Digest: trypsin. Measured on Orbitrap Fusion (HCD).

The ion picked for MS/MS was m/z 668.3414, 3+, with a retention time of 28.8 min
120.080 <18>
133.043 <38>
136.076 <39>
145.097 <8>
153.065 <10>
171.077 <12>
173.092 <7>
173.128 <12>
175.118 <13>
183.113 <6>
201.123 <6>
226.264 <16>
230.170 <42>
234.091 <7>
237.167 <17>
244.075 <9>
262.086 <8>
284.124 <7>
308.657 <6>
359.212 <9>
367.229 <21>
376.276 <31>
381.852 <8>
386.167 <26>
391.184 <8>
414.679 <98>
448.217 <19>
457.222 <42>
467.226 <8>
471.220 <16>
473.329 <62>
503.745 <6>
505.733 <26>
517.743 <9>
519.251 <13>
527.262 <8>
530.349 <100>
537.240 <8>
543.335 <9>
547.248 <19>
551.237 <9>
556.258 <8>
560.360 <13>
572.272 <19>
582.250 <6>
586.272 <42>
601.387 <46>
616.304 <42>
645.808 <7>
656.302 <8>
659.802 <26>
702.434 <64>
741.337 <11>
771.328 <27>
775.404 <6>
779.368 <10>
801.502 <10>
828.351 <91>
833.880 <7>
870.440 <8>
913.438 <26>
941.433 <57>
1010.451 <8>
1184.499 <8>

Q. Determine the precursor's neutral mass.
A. Computed: 2002.002 Da. Method: (m/z − 1.00728) × 3.

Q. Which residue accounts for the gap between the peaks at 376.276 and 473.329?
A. Peak-to-peak difference 97.053; matches proline (P), residue mass 97.053.

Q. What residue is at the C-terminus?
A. Lysine (K).

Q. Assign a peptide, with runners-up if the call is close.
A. (tmt)-HC(cam)EDGIC(cam)TVTAGPK(tmt) [99%]

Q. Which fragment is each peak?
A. [(376.276, "y1 +K(tmt)"), (473.329, "y2 +P"), (237.167, "y2++"), (530.349, "y3 +G"), (601.387, "y4 +A"), (702.434, "y5 +T"), (801.502, "y6 +V"), (367.229, "b1 +(tmt)-H"), (527.262, "b2 +C(cam)"), (656.302, "b3 +E"), (771.328, "b4 +D"), (386.167, "b4++"), (828.351, "b5 +G"), (414.679, "b5++"), (941.433, "b6 +I"), (471.220, "b6++"), (551.237, "b7++ +C(cam)"), (1184.499, "b8-H2O"), (913.438, "a6"), (145.097, "internal-TA-CO"), (173.092, "internal-TA"), (173.128, "internal-TV-CO"), (183.113, "internal-TV-H2O"), (201.123, "internal-TV"), (234.091, "internal-C(cam)T-CO"), (244.075, "internal-C(cam)T-H2O"), (262.086, "internal-C(cam)T"), (133.043, "immonium C(cam)"), (230.170, "cleaved tag")]

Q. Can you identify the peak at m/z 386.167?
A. m/z 386.167 corresponds to b4++, i.e. the first 4 residues (HCED), charge 2+.

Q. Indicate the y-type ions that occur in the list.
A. y1, y2, y3, y4, y5 and y6.

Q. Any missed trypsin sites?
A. Zero missed sites.